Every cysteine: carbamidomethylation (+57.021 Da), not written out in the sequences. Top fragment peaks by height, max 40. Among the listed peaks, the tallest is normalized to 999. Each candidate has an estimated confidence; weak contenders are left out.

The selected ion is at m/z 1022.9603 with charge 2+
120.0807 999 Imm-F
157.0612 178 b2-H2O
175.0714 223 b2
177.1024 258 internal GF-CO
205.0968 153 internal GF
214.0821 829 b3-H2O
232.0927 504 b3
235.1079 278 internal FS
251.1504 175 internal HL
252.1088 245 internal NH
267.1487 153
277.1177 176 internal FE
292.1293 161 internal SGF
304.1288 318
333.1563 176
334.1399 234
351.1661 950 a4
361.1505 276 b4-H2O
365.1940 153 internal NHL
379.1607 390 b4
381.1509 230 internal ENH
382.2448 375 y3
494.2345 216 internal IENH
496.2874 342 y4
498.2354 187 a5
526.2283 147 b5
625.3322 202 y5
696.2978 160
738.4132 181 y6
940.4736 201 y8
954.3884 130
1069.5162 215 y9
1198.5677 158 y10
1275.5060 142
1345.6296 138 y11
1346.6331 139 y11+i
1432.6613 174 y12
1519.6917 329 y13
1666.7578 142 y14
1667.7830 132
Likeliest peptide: SSGFFSSFEESDIENHLI [99%]
Elemental formula: C91H129N21O33; Precursor error: -0.1 ppm; Protein match: TBC1 domain family member 1 (TBC1D1, Q86TI0); Location: 257-274; Organism: Homo sapiens; Observed mass: 2043.906 Da; Residues the ladder does not order: S11-D12, H16-I18

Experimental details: The sample was prepared from Homo sapiens. Sample details: clinical group: histologically normal; time: adult; material: monocytes; extract: basic reversed-phase peptide fractionation; method: basic reversed-phase fractionation, LTQ Orbitrap Elite; fraction: 10. Fragmentation method: HCD.